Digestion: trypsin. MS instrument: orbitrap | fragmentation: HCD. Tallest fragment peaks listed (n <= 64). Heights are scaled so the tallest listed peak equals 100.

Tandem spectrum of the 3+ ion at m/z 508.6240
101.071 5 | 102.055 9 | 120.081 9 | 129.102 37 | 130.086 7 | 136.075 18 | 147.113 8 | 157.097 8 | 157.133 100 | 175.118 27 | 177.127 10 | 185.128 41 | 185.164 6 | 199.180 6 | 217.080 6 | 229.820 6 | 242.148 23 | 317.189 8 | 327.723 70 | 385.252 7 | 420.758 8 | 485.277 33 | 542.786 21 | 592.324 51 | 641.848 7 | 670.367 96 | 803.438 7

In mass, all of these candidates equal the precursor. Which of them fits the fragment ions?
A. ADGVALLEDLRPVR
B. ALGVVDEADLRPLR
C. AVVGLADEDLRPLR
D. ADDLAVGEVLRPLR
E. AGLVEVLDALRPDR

ALGVVDEADLRPLR, listed as B. Matching b and y ions: 1 for A, 11 for B, 4 for C, 3 for D and 4 for E.

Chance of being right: 0.99
Fragment assignments:
m/z 102.055: immonium E
m/z 129.102: int(GV-CO)
m/z 157.097: int(GV)
m/z 157.133: a(2)
m/z 175.118: y(1)
m/z 185.128: b(2)
m/z 242.148: b(3)
m/z 327.723: y(5)²⁺
m/z 385.252: y(3)
m/z 420.758: y(7)²⁺
m/z 485.277: y(8)²⁺
m/z 542.786: y(9)²⁺
m/z 592.324: y(10)²⁺
m/z 641.848: y(11)²⁺
m/z 670.367: y(12)²⁺